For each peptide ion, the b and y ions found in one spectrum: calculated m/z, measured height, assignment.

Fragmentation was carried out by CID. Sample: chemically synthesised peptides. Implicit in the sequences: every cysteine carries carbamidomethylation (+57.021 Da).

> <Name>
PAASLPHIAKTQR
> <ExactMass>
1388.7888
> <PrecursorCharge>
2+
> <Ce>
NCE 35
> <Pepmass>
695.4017
240.134/4% "b3";303.178/1% "y2";327.166/5% "b4";
394.227/3% "b8++";404.225/5% "y3";427.254/2% "y7++";
440.250/10% "b5";475.780/6% "y8++";532.320/8% "y4";
537.303/1% "b6";575.838/4% "y10++";603.357/18% "y5";
608.346/2% "b12++";611.357/12% "y11++";646.875/8% "y12++";
674.362/4% "b7";716.441/6% "y6";787.446/7% "b8";
853.500/6% "y7";858.483/4% "b9";950.553/100% "y8";
986.578/2% "b10";1063.637/6% "y9";1150.669/3% "y10";
1215.684/3% "b12";1221.706/2% "y11"

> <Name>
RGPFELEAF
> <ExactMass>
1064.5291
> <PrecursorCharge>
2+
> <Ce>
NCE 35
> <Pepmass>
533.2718
166.086/27% "y1";237.123/26% "y2";350.692/1% "b6++";
366.166/7% "y3";415.214/15% "b7++";450.732/100% "b8++";
458.251/4% "b4";479.250/6% "y4";587.294/9% "b5";
608.293/2% "y5";700.378/15% "b6";829.420/55% "b7";
900.457/83% "b8"

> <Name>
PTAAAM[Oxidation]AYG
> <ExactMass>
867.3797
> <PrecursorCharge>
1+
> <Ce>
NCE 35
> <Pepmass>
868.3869
341.182/3% "b4";412.219/6% "b5";457.175/5% "y4";
528.212/4% "y5";559.254/18% "b6";599.249/2% "y6";
630.292/49% "b7";670.286/7% "y7";771.334/3% "y8";
793.355/100% "b8"

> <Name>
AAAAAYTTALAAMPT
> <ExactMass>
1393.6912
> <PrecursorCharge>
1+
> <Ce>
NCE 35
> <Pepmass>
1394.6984
792.389/2% "b9";905.473/8% "b10";976.510/17% "b11";
1047.547/45% "b12";1178.587/100% "b13";1275.640/6% "b14"

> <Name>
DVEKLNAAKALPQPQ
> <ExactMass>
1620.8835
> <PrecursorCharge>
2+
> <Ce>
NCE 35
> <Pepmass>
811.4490
244.129/23% "y2";344.145/3% "b3";372.188/1% "y3";
469.241/31% "y4";472.240/3% "b4";519.291/1% "y10++";
577.332/1% "b11++";582.325/8% "y5";585.324/11% "b5";
625.859/2% "b12++";639.880/8% "y12++";653.362/5% "y6";
689.888/12% "b13++";699.367/5% "b6";704.401/5% "y13++";
738.414/26% "b14++";753.936/11% "y14++";770.404/9% "b7";
781.457/15% "y7";841.441/10% "b8";852.494/10% "y8";
923.531/9% "y9";969.536/11% "b9";1037.574/17% "y10";
1040.573/9% "b10";1150.658/13% "y11";1153.658/100% "b11";
1250.710/4% "b12";1378.769/48% "b13";1475.822/3% "b14"

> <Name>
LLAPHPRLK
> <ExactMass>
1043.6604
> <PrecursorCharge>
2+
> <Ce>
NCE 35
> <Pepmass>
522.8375
227.175/39% "b2";260.197/2% "y2";298.213/17% "b3";
325.708/46% "y5++";374.235/95% "y6++";393.243/2% "b7++";
395.265/1% "b4";409.753/83% "y7++";416.298/3% "y3";
449.785/3% "b8++";466.295/17% "y8++";513.351/100% "y4";
532.324/12% "b5";629.377/1% "b6";650.410/9% "y5";
747.462/91% "y6";785.478/3% "b7";818.500/28% "y7";
898.562/5% "b8"

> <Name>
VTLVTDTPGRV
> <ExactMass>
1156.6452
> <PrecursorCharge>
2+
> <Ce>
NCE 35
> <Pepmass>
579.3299
201.123/4% "b2";274.187/1% "y2";314.207/17% "b3";
331.209/2% "y3";413.276/37% "b4";428.262/49% "y4";
479.272/23% "y9++";514.324/11% "b5";520.790/33% "b10++";
529.309/31% "y5";629.350/13% "b6";644.336/42% "y6";
730.398/23% "b7";745.384/100% "y7";827.451/4% "b8";
844.452/39% "y8";957.536/24% "y9";1058.584/2% "y10"

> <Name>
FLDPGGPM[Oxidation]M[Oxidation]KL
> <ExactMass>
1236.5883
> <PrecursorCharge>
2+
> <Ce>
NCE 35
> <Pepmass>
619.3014
260.197/2% "y2";261.160/18% "b2";376.187/50% "b3";
383.185/3% "y7++";407.232/2% "y3";431.712/51% "y8++";
473.239/1% "b4";489.225/32% "y9++";530.261/5% "b5";
545.767/3% "y10++";553.754/3% "b10++";554.268/2% "y4";
587.282/29% "b6";651.320/5% "y5";708.342/7% "y6";
765.363/5% "y7";831.371/3% "b8";862.416/100% "y8";
977.443/33% "y9";978.406/14% "b9"

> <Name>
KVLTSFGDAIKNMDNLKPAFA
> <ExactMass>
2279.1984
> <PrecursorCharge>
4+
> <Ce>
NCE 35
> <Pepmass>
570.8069
237.123/2% "y2";341.255/1% "b3";380.721/1% "y7++";
405.213/2% "y4";424.729/2% "b8++";442.302/1% "b4";
454.580/1% "y12+++";460.248/3% "b9++";469.255/1% "b13+++";
478.259/2% "y13+++";503.755/2% "y9++";507.597/3% "b14+++";
516.790/7% "b10++";529.334/2% "b5";533.308/11% "y5";
535.608/2% "y15+++";545.612/2% "b15+++";580.837/2% "b11++";
583.306/4% "b16+++";584.631/2% "y16+++";624.824/5% "y11++";
626.005/4% "b17+++";637.859/1% "b12++";646.392/3% "y6";
647.324/2% "y18+++";676.403/11% "b6";681.366/18% "y12++";
703.379/3% "b13++";716.884/4% "y13++";718.042/3% "y20+++";
731.057/100% "b20+++";760.435/7% "y7";774.398/3% "y14++";
802.909/3% "y15++";817.914/14% "b15++";848.451/1% "b8";
874.456/23% "b16++";875.462/6% "y8";919.488/2% "b9";
1032.572/3% "b10"